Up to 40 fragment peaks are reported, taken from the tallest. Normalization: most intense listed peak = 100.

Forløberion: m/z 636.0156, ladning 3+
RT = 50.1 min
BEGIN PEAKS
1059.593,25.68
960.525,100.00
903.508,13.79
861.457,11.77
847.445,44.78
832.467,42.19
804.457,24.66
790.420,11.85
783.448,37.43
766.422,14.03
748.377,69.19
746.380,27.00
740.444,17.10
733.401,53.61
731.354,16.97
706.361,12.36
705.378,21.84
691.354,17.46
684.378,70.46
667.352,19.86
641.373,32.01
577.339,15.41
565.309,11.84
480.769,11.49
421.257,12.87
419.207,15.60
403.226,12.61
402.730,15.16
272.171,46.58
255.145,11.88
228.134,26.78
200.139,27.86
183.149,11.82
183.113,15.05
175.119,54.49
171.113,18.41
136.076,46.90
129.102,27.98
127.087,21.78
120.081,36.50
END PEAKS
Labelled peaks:
  171.113 b2
  175.119 y1
  228.134 internal VAG
  255.145 y2-NH3
  272.171 y2
  419.207 y3
  421.257 b4
  480.769 b11^2
  565.309 b6
  684.378 y6-CH4SO
  691.354 y5
  731.354 y6-NH3
  733.401 b8
  748.377 y6
  783.448 y7-CH4SO
  832.467 b9
  847.445 y7
  903.508 b10
  960.525 b11
  1059.593 b12
Sequence: IGLHSGPAVAGVVGTK[+43.0058]M[+15.9949]PR
Conf.: 90%
PTMs: carbamylation on K16 and oxidation on M17
Monoisotopic mass: 1905.0255 Da
Intensity explained: 62%
Measured neutral mass: 1905.025 Da
Order taken from the database: I1-G2, L3-H4, S5-G6, P7-A8, T15-K16

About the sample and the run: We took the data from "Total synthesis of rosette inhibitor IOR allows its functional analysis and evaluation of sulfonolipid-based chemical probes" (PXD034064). Proteolysis was carried out with trypsin.